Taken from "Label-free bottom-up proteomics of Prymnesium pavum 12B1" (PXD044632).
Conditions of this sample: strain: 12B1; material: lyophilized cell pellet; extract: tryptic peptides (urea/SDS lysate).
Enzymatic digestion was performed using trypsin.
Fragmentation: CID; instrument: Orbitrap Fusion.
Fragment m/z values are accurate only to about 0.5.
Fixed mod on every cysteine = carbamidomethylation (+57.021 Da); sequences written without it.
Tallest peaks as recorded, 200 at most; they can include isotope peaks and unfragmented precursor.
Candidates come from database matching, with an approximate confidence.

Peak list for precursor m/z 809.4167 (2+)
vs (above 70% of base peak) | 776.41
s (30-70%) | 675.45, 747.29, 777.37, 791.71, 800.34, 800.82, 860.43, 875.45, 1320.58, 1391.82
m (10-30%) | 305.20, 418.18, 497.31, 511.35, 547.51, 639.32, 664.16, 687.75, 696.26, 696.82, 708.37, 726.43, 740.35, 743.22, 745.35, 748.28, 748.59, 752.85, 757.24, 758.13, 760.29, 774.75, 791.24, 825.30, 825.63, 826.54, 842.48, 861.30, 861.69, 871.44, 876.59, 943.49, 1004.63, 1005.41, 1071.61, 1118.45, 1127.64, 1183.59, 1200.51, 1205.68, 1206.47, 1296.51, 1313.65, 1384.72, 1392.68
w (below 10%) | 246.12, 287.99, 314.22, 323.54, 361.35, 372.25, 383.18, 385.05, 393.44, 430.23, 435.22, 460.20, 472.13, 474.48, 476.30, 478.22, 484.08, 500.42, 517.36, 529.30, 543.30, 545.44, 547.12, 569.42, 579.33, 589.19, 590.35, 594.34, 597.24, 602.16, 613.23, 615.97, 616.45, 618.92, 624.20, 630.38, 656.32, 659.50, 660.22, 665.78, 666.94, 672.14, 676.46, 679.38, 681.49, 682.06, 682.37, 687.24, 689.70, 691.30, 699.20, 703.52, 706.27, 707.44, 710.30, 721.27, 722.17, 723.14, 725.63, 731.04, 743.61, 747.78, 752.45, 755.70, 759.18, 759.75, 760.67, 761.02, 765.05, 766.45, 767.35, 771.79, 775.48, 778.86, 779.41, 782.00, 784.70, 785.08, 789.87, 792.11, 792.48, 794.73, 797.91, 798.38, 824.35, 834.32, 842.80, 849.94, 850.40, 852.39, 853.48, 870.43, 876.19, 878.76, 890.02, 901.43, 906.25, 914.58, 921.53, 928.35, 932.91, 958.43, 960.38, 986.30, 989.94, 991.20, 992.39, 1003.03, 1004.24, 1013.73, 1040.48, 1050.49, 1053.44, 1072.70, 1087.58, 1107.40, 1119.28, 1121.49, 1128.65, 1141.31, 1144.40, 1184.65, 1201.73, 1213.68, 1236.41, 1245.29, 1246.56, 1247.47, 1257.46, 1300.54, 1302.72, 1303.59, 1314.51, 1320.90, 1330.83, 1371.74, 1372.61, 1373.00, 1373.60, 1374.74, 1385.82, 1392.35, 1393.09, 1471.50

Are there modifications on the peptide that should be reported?
No reportable modification.

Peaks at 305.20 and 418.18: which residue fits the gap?
Gap: 112.98 | Match: leucine or isoleucine (L/I) | Residue mass: 113.08

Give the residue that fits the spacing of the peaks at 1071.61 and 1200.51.
Delta = 128.90; match: glutamate (E) (residue mass 129.04).

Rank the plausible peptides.
LLADSNEVTQELASK
How sure: 0.99

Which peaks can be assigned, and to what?
305.20 y3, 418.18 y4, 529.30 y5-H2O, 597.24 b6-NH3, 675.45 y6, 676.46 y6 iso1, 743.22 b7, 752.85 y14++, 776.41 y7, 777.37 y7 iso1, 800.82 precursor-H2O++, 825.30 b8-NH3, 842.48 b8, 875.45 y8, 943.49 b9, 1004.63 y9, 1071.61 b10, 1072.70 b10 iso1, 1118.45 y10, 1119.28 y10 iso1, 1183.59 b11-NH3, 1184.65 b11-NH3 iso1, 1200.51 b11, 1205.68 y11, 1313.65 b12, 1314.51 b12 iso1, 1320.58 y12, 1373.60 y13-H2O, 1384.72 b13, 1385.82 b13 iso1, 1391.82 y13